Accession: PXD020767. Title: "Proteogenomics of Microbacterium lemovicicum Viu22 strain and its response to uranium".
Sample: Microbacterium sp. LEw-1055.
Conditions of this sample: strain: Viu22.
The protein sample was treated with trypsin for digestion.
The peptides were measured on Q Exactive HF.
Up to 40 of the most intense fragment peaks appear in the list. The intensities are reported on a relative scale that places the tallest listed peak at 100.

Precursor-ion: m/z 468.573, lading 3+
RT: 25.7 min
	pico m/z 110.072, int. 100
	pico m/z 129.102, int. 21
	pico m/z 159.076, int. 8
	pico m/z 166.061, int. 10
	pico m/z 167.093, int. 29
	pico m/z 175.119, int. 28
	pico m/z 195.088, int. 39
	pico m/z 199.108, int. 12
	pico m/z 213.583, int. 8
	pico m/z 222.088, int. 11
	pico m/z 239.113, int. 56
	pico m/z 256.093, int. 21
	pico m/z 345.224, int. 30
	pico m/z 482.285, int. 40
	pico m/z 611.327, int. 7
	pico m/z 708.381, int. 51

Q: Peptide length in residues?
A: Number of residues: 13.

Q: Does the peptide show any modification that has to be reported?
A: No, nothing to report.

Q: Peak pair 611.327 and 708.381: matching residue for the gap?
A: Peak-to-peak difference 97.054; matches proline (P), residue mass 97.053.

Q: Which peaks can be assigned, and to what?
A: 110.072 -> imm H | 239.113 -> b2 | 708.381 -> y6 | 482.285 -> y4 | 195.088 -> internal HG | 345.224 -> y3 | 167.093 -> internal HG-CO | 175.119 -> y1 | 159.076 -> internal TG | 611.327 -> y5

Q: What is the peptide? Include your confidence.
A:
  THLDTGAPEHGLR: very strong

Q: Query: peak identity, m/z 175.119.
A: For m/z 175.119, the assignment is y1: the last residue (R), charge 1+.

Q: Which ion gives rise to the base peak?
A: The ion imm H accounts for m/z 110.072: the immonium ion of histidine.